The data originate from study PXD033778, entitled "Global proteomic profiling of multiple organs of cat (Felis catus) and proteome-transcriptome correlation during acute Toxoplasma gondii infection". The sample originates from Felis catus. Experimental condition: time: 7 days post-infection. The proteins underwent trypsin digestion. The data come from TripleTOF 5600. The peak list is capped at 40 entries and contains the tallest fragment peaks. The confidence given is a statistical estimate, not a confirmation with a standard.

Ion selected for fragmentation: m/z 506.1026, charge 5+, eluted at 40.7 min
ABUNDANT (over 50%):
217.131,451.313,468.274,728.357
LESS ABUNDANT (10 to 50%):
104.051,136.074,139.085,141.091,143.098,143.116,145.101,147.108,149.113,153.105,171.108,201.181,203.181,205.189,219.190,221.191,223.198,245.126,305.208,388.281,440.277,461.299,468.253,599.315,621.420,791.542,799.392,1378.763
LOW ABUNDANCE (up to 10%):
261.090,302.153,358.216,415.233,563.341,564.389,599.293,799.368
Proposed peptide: (itraq8)-YMEAFK(itraq8)PFLGIGLK(itraq8) - very high
Calculated mass: 2525.4848 Da
Mass error: -3.2 ppm
Intensity explained: 55%
Backbone bonds with an ion: 7 of 13
Protein: Importin N-terminal domain-containing protein (KPNB1, A0ABI7XTL7)
Residues: 646-659
Species: Felis catus
Order not shown by the fragments: F5-K6, P7-I11, G12-L13
Interpreted peaks: [(104.051, "imm(M)"), (136.074, "imm(Y)"), (217.131, "int PF-CO"), (245.126, "int PF"), (261.090, "int ME"), (415.233, "int PFLG"), (440.277, "a1"), (451.313, "y1"), (468.274, "b1"), (599.315, "b2"), (621.420, "y3"), (728.357, "b3"), (799.392, "b4"), (1378.763, "b6")]